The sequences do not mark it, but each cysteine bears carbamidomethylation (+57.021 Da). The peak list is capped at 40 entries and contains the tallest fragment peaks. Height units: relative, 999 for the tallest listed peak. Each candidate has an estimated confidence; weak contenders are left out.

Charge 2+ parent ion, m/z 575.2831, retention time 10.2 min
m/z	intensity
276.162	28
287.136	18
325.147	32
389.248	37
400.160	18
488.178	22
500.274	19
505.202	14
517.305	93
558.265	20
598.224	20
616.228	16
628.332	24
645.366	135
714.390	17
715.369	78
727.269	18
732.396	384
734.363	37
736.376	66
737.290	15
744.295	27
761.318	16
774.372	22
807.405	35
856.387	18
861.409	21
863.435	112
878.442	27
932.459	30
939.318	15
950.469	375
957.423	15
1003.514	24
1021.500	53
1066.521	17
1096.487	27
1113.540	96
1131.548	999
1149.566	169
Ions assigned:
276.162,y2+
287.136,b3+
389.248,y3+
400.160,b4-H2O+
488.178,b5-NH3+
500.274,y4-NH3+
505.202,b5+
517.305,y4+
616.228,b6-NH3+
628.332,y5-NH3+
645.366,y5+
714.390,y6-H2O+
715.369,y6-NH3+
732.396,y6+
744.295,b7-NH3+
761.318,b7+
856.387,b8-H2O+
863.435,y7+
932.459,y8-H2O+
950.469,y8+
1021.500,y9+
1149.566,precursor+
Plausible peptides: {"QASMSQQITR": "99%"}
Modified residues: none; Elemental formula: C45H80N16O17S; Monoisotopic mass: 1148.5608 Da; Precursor mass error: -8.0 ppm; Bond coverage: 8 of 9; From protein: Vacuolar ATP synthase subunit E (PDIGIT_LOCUS1509, A0A9W4XH92); Position in protein: 67-76; Species: Periconia digitata; Neutral mass: 1148.552 Da

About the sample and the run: The specimen is from Periconia digitata. The sample: strain: Y3 (CNCM I-4278); material: mycelium. The protease here was trypsin. What were the spectra measured on? timsTOF Pro.